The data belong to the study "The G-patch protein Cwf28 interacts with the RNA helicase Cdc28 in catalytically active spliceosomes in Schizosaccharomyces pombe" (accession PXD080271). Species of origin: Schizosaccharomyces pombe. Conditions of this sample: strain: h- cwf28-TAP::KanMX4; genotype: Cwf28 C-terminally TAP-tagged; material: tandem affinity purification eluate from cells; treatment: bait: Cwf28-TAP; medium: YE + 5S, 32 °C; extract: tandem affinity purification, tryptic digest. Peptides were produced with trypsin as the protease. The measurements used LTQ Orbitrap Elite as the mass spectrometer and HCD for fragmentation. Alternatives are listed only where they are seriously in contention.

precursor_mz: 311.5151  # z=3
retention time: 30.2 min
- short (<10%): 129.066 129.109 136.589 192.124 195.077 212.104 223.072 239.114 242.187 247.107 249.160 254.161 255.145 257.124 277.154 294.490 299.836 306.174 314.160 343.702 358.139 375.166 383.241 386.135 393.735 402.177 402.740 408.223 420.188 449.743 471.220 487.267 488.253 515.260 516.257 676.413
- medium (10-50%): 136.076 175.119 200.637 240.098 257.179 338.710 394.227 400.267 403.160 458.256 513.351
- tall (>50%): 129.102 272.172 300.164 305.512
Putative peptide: QQYLKPR (prob. 0.99)
Elemental formula: C42H69N13O11 | Calculated monoisotopic mass: 931.5240 Da | Backbone bonds with an ion: 6 of 6 | Protein match: Pre-mRNA-splicing factor ATP-dependent RNA helicase-like protein cdc28 (cdc28, Q10752) | Residues: 241-247 | Species: Schizosaccharomyces pombe | Neutral mass: 931.523 Da
Identified fragments: y1 = 175.119, y2 = 272.172, y2^2 = 136.589, y3 = 400.267, y3^2 = 200.637, y4 = 513.351, y4^2 = 257.179, y5 = 676.413, y5^2 = 338.710, y6^2 = 402.740, b2 = 257.124, b3 = 420.188, y2-H2O = 254.161, y2-NH3 = 255.145, y3-NH3 = 383.241, y3-NH3^2 = 192.124, y6-NH3^2 = 394.227, b2-H2O = 239.114, b2-NH3 = 240.098, b3-H2O = 402.177, b3-NH3 = 403.160, b4-H2O = 515.260, prec-H2O^3 = 305.512, LK internal = 242.187, YL-CO internal = 249.160, YL internal = 277.154, Y immonium = 136.076